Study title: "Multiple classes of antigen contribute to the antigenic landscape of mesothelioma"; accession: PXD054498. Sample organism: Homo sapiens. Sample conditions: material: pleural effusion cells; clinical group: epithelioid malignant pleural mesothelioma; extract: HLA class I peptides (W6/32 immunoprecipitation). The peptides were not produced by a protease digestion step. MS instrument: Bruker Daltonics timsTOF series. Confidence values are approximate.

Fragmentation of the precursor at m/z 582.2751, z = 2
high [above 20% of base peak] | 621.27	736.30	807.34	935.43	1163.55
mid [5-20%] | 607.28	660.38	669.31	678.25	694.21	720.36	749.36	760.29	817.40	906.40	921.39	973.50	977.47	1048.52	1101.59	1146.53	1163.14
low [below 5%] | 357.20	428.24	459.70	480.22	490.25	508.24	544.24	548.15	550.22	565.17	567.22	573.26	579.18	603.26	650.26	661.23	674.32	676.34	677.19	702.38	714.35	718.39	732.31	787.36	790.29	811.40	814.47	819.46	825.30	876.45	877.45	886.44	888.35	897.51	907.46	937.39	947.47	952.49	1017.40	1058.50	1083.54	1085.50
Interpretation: DLKADMERW [99%]
Calculated monoisotopic mass: 1162.5441 Da
Precursor error: -7.3 ppm
Matched intensity: 60%
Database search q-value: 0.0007
Neutral mass: 1162.536 Da
Order not fixed by the main ion series: E7-R8
Fragment annotation: 490.25 is y_3 | 621.27 is y_4 | 736.30 is y_5 | 807.34 is y_6 | 935.43 is y_7 | 1048.52 is y_8 | 357.20 is b_3 | 428.24 is b_4 | 674.32 is b_6 | 480.22 is b_8²⁺ | 603.26 is y_4-H2O | 790.29 is y_6-NH3 | 459.70 is y_7-NH3²⁺ | 573.26 is precursor-H2O²⁺ | 1163.55 is precursor